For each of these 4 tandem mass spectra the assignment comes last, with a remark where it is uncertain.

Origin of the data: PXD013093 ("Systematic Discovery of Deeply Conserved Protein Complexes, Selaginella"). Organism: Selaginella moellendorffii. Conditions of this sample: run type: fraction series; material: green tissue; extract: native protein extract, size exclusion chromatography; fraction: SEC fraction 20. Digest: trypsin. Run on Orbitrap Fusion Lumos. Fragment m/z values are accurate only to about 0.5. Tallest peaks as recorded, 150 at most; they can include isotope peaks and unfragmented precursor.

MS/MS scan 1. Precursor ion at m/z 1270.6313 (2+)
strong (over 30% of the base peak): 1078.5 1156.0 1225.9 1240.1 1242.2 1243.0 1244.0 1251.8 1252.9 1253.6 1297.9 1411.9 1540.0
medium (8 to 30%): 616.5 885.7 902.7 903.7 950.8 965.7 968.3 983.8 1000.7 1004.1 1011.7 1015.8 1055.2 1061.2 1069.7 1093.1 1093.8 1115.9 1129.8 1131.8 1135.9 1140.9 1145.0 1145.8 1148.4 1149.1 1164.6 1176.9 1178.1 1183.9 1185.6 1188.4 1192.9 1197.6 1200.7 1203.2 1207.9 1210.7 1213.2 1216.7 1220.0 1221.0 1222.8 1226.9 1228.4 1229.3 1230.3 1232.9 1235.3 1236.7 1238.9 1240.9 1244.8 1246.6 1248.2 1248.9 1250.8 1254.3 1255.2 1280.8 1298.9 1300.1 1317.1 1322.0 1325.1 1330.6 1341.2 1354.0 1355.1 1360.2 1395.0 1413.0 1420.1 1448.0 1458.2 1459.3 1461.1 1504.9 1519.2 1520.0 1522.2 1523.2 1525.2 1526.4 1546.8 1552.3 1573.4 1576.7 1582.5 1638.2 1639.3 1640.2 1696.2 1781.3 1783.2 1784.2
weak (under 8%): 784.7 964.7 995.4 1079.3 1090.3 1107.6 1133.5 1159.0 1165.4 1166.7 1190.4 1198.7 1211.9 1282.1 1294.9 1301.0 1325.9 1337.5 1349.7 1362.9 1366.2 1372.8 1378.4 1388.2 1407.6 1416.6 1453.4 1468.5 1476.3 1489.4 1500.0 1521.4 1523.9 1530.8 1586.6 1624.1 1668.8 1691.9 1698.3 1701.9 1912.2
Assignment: VIGDPFQSGVQN[Deamidated]GPQINQEQLDR, probability 30%; alternatively VIGDPFQSGVQNGPQINQEQLDR with an M+1 precursor, probability 30%; alternatively VIGDPFQ[Deamidated]SGVQNGPQINQEQLDR, probability 25%; alternatively something else, probability 15%
Deamidation and a 13C precursor both add about 1 Da.
Assigned peaks under the best match: y7 at 902.7 | b10-NH3 at 983.8 | b10 at 1000.7 | y8 at 1015.8 | y19^2 at 1078.5 | y21-H2O^2 at 1156.0 | b12 at 1244.0 | b12 iso1 at 1244.8 | y11 at 1297.9 | y11 iso1 at 1298.9 | y13-NH3 at 1523.9 | y16 at 1784.2 | y17 at 1912.2

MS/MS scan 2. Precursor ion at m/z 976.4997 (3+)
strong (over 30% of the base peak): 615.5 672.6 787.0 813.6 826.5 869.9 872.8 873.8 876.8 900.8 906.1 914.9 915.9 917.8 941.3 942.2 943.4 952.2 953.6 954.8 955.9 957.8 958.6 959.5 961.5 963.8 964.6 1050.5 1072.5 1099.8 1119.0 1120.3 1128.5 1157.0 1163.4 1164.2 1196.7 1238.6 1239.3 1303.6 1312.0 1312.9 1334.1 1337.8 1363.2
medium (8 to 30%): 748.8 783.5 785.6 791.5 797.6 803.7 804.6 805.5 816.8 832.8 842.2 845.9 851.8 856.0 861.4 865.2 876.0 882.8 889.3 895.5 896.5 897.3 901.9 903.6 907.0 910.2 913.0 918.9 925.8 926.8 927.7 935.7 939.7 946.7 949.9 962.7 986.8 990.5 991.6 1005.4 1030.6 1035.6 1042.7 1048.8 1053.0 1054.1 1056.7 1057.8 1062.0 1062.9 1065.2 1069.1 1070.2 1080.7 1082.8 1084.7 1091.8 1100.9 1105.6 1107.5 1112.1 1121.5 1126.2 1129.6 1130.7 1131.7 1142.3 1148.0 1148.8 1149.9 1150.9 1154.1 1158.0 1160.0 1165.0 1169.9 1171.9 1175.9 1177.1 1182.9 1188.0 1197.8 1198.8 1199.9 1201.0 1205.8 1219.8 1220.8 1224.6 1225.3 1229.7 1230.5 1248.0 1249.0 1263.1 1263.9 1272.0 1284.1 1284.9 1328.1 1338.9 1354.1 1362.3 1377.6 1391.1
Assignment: FVYVSVHDYNLPFFVLNSLGYFTGK with an M+1 precursor, probability 65%; alternatively FVYVSVHDYN[Deamidated]LPFFVLNSLGYFTGK, probability 20%; alternatively FVYVSVHDYNLPFFVLN[Deamidated]SLGYFTGK, probability 10%
Deamidation and a 13C precursor both add about 1 Da.
Assigned peaks under the best match: y5 at 615.5 | b13^2 at 791.5 | b14^2 at 865.2 | b15^2 at 914.9 | y17^2 at 990.5 | y10 at 1099.8 | y10 iso1 at 1100.9 | b19^2 at 1128.5 | y11 at 1198.8 | b10 at 1224.6 | b21^2 at 1238.6 | b22^2 at 1312.0 | b23^2 at 1362.3

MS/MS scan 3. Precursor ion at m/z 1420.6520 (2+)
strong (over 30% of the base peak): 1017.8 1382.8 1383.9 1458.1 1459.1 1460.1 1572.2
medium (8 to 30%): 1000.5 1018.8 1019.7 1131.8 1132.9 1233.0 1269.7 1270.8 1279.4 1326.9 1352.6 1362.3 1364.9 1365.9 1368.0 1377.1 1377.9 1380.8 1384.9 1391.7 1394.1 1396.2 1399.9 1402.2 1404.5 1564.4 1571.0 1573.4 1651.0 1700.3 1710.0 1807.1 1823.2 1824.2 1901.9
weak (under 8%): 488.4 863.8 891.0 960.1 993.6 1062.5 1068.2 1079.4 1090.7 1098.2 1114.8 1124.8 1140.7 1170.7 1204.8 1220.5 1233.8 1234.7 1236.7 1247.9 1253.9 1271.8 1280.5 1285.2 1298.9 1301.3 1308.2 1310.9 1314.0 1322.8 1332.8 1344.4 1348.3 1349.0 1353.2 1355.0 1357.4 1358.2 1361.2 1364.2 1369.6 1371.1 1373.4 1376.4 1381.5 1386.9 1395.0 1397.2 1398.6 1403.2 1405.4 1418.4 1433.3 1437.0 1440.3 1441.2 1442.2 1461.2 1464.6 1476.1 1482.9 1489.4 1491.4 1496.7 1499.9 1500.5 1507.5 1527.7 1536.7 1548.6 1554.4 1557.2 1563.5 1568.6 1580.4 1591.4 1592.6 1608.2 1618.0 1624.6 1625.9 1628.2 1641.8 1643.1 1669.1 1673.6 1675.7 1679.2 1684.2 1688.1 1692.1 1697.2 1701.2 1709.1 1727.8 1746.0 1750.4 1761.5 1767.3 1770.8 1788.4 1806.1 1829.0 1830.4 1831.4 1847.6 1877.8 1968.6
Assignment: AFEEQYGGEEELPQTNPGFNNPPFK with an M+1 precursor, probability 65%; alternatively something else, probability 35%
Assigned peaks: y4 at 488.4 | y7 at 863.8 | b9-H2O at 993.6 | y9 at 1017.8 | y9 iso1 at 1018.8 | y10-NH3 at 1114.8 | y10 at 1131.8 | b10 at 1140.7 | y11 at 1233.0 | b11 at 1269.7 | b11 iso1 at 1270.8 | b12-H2O at 1364.9 | b12 at 1382.8 | b12 iso1 at 1383.9 | y13 at 1458.1 | y13 iso1 at 1459.1 | y14 at 1571.0 | y15 at 1700.3 | y15 iso1 at 1701.2 | b15 at 1709.1

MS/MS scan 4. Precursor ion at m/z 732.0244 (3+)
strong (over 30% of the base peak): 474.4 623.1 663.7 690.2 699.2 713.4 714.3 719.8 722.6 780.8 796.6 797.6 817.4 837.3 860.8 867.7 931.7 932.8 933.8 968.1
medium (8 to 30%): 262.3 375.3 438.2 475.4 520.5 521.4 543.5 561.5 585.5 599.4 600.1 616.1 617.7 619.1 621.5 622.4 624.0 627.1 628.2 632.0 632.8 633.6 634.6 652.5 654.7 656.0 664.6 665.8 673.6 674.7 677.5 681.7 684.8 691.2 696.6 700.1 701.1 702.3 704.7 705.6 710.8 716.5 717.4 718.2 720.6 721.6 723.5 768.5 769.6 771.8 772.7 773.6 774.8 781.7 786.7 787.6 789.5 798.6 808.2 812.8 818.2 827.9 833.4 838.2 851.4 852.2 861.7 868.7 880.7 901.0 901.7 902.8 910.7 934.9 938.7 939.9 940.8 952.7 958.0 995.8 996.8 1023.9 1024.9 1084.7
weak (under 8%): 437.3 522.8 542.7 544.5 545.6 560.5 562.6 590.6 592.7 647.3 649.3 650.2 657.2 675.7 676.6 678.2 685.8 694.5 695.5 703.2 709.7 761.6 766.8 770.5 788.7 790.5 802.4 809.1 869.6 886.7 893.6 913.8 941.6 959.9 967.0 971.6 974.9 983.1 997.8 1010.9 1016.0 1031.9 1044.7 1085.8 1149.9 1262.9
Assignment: FNIVSPGADM[Oxidation]TIYFPFTEK with an M+1 precursor, probability 98%
Mods: oxidation on M10
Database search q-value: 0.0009
Assigned peaks: b2 at 262.3 | b3 at 375.3 | b4 at 474.4 | b4 iso1 at 475.4 | b5 at 561.5 | b5 iso1 at 562.6 | y5 at 621.5 | y5 iso1 at 622.4 | b12-H2O^2 at 623.1 | b12^2 at 632.0 | y11^2 or b13-H2O^2 at 704.7 | b13^2 at 713.4 | y6 or y13^2 at 768.5 | y14^2 at 817.4 | y15^2 at 860.8 | y7 at 931.7 | y7 iso1 at 932.8 | y18^2 or b18^2 at 1023.9 | y8 at 1044.7